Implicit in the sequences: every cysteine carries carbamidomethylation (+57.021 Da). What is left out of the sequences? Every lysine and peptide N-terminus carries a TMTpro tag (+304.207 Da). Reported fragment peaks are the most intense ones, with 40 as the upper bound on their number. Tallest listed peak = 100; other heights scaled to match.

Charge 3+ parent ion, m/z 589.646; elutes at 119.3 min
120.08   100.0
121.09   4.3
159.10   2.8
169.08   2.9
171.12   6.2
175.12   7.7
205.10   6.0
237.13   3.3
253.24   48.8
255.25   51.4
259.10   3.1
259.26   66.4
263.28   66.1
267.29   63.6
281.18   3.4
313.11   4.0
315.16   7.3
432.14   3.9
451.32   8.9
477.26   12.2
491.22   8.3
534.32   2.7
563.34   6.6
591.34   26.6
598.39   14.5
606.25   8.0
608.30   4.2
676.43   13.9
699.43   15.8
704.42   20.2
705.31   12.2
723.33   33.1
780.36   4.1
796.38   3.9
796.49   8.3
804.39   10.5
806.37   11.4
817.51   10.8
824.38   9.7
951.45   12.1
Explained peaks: y1 +K (451.32), y2 +F (598.39), y3 +T (699.43), y4 +P (796.49), b2 +GD (477.26), b3 +M (608.30), b4 +D (723.33), b5 +T (824.38), b4-H2O (705.31), b5-H2O (806.37), a5 (796.38), Imm-F (120.08), Imm-F iso1 (121.09)
Sequence: GDMDTFPTFK, probability 0.99
PTMs: only the fixed ones | Bonds covered: 8 of 9 | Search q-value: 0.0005 | Observed mass: 1765.916 Da | Order taken from the database: G1-D2

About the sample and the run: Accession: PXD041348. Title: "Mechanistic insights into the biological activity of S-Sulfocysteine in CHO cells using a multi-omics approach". Species sampled: Cricetulus griseus. Recorded for this sample: run type: fraction series; strain: CHO-K1 GS; material: cells; extract: tryptic peptides, high pH reversed-phase fraction; fraction: fraction 3. Proteins were proteolysed with trypsin. The instrument in this experiment was timsTOF Pro.